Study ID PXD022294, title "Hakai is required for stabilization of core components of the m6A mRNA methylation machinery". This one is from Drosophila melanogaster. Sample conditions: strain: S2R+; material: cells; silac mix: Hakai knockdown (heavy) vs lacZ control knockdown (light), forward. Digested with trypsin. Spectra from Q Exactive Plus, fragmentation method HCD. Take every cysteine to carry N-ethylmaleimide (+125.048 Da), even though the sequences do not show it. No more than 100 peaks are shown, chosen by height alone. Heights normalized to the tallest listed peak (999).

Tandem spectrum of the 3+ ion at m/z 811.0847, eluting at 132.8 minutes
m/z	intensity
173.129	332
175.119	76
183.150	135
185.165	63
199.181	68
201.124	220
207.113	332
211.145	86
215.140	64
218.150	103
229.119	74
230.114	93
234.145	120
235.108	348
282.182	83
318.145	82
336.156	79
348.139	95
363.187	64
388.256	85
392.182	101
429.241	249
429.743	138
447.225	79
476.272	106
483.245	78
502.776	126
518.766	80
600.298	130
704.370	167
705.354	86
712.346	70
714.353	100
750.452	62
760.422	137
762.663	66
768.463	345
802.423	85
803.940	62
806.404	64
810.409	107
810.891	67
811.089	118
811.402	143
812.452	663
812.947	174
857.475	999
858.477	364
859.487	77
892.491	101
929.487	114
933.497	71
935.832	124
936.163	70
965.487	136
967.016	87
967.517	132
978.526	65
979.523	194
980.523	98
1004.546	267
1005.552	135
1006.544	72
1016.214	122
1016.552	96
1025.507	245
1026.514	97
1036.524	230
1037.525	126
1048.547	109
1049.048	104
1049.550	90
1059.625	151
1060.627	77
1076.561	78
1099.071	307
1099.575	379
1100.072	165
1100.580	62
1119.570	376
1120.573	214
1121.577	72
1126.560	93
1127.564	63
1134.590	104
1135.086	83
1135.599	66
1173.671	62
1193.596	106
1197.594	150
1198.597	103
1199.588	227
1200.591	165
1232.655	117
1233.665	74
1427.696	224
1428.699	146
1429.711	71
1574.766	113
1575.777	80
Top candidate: YATYGRPGVAYLDFPGNILQ(deam)SK
Confidence: 99%
Other candidates: none in contention
PTMs: deamidation on Q20
Molecular formula: C113H167N27O33
Monoisotopic mass: 2430.2220 Da
Share of listed intensity explained: 60%
Bond coverage: 15 of 21
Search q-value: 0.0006
Species: Drosophila melanogaster
Precursor neutral mass: 2430.232 Da
Order not fixed by the main ion series: G5-R6, P7-V9, G16-I18, S21-K22
What each peak is: 234.15 y2, 363.19 y3, 476.27 y4, 760.42 y7, 857.48 y8, 429.24 y8^2, 1004.55 y9, 502.78 y9^2, 1119.57 y10, 1232.66 y11, 967.02 y18^2, 1048.55 y19^2, 1099.07 y20^2, 1134.59 y21^2, 235.11 b2, 336.16 b3, 712.35 b6, 965.49 b9, 483.25 b9^2, 1036.52 b10, 518.77 b10^2, 1199.59 b11, 600.30 b11^2, 1427.70 b13, 714.35 b13^2, 1574.77 b14, 318.15 b3-H2O, 705.35 b13-H2O^2, 207.11 a2, 811.09 precursor^3, 201.12 internal LD-CO, 229.12 internal LD, 392.18 internal YLD, 429.74 y8^2 13C, 858.48 y8 13C, 859.49 y8 13C2, 967.52 y18^2 13C, 1005.55 y9 13C, 1037.53 b10 13C, 1049.05 y19^2 13C, 1049.55 y19^2 13C2, 1099.58 y20^2 13C, 1100.07 y20^2 13C2, 1100.58 y20^2 13C3, 1120.57 y10 13C, 1121.58 y10 13C2, 1135.09 y21^2 13C, 1200.59 b11 13C, 1233.67 y11 13C, 1428.70 b13 13C, 1429.71 b13 13C2, 1575.78 b14 13C